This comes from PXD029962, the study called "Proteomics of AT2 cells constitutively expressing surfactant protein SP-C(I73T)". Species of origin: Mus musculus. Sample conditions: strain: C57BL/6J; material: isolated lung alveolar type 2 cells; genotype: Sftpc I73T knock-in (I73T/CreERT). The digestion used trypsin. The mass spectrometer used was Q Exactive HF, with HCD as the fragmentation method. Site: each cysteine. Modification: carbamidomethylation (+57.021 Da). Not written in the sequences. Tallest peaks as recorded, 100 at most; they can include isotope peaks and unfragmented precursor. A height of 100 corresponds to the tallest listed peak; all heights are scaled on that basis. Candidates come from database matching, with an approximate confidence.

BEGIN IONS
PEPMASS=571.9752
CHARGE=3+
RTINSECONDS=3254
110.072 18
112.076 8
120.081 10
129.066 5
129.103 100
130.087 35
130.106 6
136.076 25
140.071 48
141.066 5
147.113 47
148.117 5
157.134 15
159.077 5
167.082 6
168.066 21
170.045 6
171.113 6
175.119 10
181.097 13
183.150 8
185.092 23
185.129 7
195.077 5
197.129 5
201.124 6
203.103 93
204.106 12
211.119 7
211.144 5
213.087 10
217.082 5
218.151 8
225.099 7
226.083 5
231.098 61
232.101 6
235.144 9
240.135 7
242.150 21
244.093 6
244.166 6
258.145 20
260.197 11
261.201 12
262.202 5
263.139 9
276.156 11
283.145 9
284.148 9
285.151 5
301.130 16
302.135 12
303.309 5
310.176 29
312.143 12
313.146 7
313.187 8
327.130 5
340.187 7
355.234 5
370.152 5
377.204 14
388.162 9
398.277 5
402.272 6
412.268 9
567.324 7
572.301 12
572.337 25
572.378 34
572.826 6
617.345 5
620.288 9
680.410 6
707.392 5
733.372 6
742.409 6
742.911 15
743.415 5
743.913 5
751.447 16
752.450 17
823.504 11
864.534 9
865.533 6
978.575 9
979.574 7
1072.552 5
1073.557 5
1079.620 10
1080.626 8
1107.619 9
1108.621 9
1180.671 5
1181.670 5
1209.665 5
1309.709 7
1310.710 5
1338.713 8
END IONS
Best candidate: TEAIARPLEINETEK
Probability: 99%
Modifications: none; Formula: C73H124N20O27; Bond coverage: 7 of 14; Protein: Clusterin-associated protein 1 (Cluap1, Q8R3P7); Residues: 169-183; Taxon: Mus musculus; Order not shown by the fragments: T1-E2, A3-R6, P7-E9, N11-E12
Peak assignments:
147.11 y1+
276.16 y2+
377.20 y3+
620.29 y5+
733.37 y6+
1072.55 y9+
742.41 y13++
231.10 b2+
129.10 y1-H2O+
130.09 y1-NH3+
258.15 y2-H2O+
213.09 b2-H2O+
203.10 a2+
340.19 internal PLE
412.27 internal AIAR
130.11 y1-H2O+ isotope
148.12 y1+ isotope
204.11 a2+ isotope
232.10 b2+ isotope
1073.56 y9+ isotope